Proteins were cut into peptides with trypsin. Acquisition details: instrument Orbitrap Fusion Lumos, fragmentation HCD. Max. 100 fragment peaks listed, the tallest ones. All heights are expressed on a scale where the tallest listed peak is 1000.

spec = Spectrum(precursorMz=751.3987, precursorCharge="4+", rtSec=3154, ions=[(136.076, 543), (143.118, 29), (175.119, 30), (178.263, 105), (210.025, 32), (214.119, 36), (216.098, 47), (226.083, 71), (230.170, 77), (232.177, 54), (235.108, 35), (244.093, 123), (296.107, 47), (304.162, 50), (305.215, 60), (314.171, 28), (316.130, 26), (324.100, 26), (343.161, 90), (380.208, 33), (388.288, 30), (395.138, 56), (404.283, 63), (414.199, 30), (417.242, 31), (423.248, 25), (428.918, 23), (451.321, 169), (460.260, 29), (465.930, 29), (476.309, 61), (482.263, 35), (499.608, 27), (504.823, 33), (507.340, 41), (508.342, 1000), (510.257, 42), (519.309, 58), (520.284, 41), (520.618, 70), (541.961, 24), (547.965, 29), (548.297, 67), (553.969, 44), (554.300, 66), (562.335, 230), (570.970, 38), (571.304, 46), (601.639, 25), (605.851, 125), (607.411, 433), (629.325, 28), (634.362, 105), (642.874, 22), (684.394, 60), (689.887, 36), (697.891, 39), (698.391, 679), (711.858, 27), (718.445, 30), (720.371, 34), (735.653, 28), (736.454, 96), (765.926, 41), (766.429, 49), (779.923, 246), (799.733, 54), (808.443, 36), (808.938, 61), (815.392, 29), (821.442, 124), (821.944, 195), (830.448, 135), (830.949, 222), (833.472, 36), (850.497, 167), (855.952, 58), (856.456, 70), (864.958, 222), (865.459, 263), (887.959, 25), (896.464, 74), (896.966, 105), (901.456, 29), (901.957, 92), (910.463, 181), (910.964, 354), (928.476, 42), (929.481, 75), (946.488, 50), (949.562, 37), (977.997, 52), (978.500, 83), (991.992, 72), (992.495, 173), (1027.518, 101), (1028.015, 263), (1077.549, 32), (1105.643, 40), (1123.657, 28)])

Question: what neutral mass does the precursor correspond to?
3001.566 Da, from (m/z − 1.00728) × 4.

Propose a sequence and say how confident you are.
#1 (tmtpro)-VDK(tmtpro)GDSGQYTC(cam)YAVNEVGK(tmtpro): very high

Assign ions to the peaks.
136.076 [Y immonium]; 214.119 [internal VN]; 216.098 [internal NE-CO]; 226.083 [internal NE-H2O]; 235.108 [internal YA]; 244.093 [internal NE]; 296.107 [internal C(cam)Y-CO]; 305.215 [tag ion]; 324.100 [internal C(cam)Y]; 343.161 [internal VNE]; 395.138 [internal C(cam)YA]; 404.283 [b1]; 414.199 [internal AVNE]; 417.242 [y5-NH3(2+)]; 451.321 [y1]; 476.309 [b3(2+)]; 504.823 [b4(2+)]; 508.342 [y2]; 519.309 [b2]; 562.335 [b5(2+)]; 605.851 [b6(2+)]; 607.411 [y3]; 634.362 [b7(2+)]; 698.391 [b8(2+)]; 718.445 [y4-H2O]; 736.454 [y4]; 779.923 [b9(2+)]; 821.442 [b10-H2O(2+)]; 821.944 [b10-H2O(2+) isotope]; 830.448 [b10(2+)]; 830.949 [b10(2+) isotope]; 833.472 [y5-NH3]; 850.497 [y5]; 901.456 [b11-H2O(2+)]; 901.957 [b11-NH3(2+)]; 910.463 [b11(2+)]; 910.964 [b11(2+) isotope]; 949.562 [y6]; 991.992 [b12(2+)]; 1027.518 [b13(2+)]; 1105.643 [b5-H2O]; 1123.657 [b5]

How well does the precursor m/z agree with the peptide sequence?
Error in ppm: +0.7 (calculated m/z 751.3982).